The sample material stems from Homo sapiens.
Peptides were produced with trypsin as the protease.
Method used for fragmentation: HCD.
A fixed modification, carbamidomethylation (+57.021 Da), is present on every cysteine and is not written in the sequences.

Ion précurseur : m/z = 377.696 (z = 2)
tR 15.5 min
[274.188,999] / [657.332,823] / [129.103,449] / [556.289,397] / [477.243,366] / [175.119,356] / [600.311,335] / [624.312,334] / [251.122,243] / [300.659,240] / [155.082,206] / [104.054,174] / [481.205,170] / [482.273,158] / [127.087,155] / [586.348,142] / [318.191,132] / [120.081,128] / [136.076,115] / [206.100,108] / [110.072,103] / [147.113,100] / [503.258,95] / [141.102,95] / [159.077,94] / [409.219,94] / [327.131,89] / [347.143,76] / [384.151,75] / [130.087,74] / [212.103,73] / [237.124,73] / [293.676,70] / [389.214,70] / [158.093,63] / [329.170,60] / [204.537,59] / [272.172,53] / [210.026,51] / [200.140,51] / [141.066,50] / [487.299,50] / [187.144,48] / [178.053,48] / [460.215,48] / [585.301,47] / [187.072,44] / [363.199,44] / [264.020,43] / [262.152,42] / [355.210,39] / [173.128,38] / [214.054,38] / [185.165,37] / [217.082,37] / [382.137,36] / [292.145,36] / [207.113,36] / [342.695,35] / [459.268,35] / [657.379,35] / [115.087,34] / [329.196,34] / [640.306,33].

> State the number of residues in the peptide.
Its length is 7 residues.

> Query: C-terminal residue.
Arginine, i.e. R.

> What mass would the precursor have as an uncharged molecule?
Multiplying (m/z − 1.00728) by 2 gives a neutral mass of 753.377 Da.

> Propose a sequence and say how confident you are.
PGPNDVR
Assignment confidence: very strong, 99%
Other possibilities: none close

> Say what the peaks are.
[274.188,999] y2 / [657.332,823] y6 / [129.103,449] ? / [556.289,397] ? / [477.243,366] ? / [175.119,356] y1 / [600.311,335] y5 / [624.312,334] ? / [251.122,243] ? / [300.659,240] y5^2 / [155.082,206] b2 / [104.054,174] ? / [481.205,170] b5 / [482.273,158] ? / [127.087,155] a2 / [586.348,142] ? / [318.191,132] ? / [120.081,128] ? / [136.076,115] ? / [206.100,108] ? / [110.072,103] ? / [147.113,100] ? / [503.258,95] y4 / [141.102,95] ? / [159.077,94] ? / [409.219,94] ? / [327.131,89] PND internal / [347.143,76] ? / [384.151,75] GPND internal / [130.087,74] ? / [212.103,73] PN internal / [237.124,73] ? / [293.676,70] ? / [389.214,70] y3 / [158.093,63] y1-NH3 / [329.170,60] y6^2 / [204.537,59] ? / [272.172,53] ? / [210.026,51] ? / [200.140,51] ? / [141.066,50] ? / [487.299,50] ? / [187.144,48] ? / [178.053,48] ? / [460.215,48] ? / [585.301,47] ? / [187.072,44] ? / [363.199,44] ? / [264.020,43] ? / [262.152,42] ? / [355.210,39] ? / [173.128,38] ? / [214.054,38] ? / [185.165,37] ? / [217.082,37] ? / [382.137,36] ? / [292.145,36] y5-NH3^2 / [207.113,36] ? / [342.695,35] ? / [459.268,35] ? / [657.379,35] ? / [115.087,34] ? / [329.196,34] ? / [640.306,33] y6-NH3.